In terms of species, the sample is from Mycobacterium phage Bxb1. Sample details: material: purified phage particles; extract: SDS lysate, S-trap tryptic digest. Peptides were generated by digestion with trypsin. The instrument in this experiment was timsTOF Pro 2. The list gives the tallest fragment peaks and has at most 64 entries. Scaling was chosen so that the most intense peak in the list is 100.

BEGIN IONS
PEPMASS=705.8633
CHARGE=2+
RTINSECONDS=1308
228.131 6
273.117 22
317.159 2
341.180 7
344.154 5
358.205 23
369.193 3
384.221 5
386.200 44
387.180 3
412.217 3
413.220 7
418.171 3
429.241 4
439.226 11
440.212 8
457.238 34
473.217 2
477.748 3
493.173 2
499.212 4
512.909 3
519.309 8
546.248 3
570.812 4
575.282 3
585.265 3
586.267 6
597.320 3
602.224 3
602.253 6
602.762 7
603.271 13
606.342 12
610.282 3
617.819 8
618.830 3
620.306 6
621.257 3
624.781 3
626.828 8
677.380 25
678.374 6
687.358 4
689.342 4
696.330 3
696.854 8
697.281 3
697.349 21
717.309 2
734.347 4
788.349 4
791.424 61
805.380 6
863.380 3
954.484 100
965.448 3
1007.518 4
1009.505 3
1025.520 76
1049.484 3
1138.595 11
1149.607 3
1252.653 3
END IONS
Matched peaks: internal NI = 228.131; b3 = 273.117; a4 = 358.205; b4 = 386.200; a5 = 429.241; b5-H2O = 439.226; b5-NH3 = 440.212; b5 = 457.238; y9^2 = 477.748; y5 = 519.309; b6-NH3 = 603.271; y6 = 606.342; y12-H2O^2 = 617.819; b6 = 620.306; y12^2 = 626.828; y7 = 677.380; p-H2O^2 = 696.854; p-NH3^2 = 697.349; b7-NH3 = 717.309; b7 = 734.347; b8-NH3 = 788.349; y8 = 791.424; b8 = 805.380; y9 = 954.484; y10-H2O = 1007.518; y10 = 1025.520; y11 = 1138.595; y12 = 1252.653
First choice: SANIAYNASTATVK
Certainty: very high, 99%
Modified residues: none
Chemical formula: C60H99N17O22
Mass error: -2.1 ppm
Cleavages seen: 8 of 13
Neutral mass: 1409.712 Da
Cleavage: one end was not made by the enzyme
Residues the ladder does not order: S1-A2, T10-K14